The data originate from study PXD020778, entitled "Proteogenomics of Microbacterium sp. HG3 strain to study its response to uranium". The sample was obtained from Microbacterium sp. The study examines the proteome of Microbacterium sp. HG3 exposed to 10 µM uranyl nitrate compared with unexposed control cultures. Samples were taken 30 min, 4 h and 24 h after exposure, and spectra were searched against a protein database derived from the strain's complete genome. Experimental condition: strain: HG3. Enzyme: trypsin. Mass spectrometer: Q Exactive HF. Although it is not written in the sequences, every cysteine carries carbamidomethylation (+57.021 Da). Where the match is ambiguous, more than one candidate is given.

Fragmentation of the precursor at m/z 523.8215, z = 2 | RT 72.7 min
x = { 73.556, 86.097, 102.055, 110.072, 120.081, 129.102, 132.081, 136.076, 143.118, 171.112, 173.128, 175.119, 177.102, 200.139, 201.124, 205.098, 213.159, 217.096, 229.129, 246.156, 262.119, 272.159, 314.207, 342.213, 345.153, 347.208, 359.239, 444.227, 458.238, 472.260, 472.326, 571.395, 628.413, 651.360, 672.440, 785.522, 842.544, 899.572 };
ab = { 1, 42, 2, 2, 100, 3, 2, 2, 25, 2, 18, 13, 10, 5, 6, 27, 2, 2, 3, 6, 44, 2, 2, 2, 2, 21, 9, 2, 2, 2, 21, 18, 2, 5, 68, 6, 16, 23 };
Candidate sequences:
- FGGLTVILAR 50%
- FGGITVILAR 50%
The I/L forms fit the peaks equally well.
Observed mass: 1045.628 Da
Fragment annotation (first sequence):
| m/z | ion |
|---|---|
| 120.081 | imm. F |
| 672.440 | y(6) |
| 262.119 | b(3) |
| 86.097 | imm. L/I |
| 205.098 | b(2) |
| 143.118 | internal GL-CO |
| 899.572 | y(9) |
| 472.326 | y(4) |
| 173.128 | internal TV-CO |
| 571.395 | y(5) |
| 842.544 | y(8) |
| 175.119 | y(1) |
| 177.102 | a(2) |
| 359.239 | y(3) |
| 201.124 | internal TV |
| 785.522 | y(7) |
| 246.156 | y(2) |
| 229.129 | y(2)-NH3 |
| 171.112 | internal GL |
| 342.213 | y(3)-NH3 |
| 272.159 | internal GLT |
| 314.207 | internal LTV |
| 213.159 | internal VI |
| 458.238 | b(5)-H2O |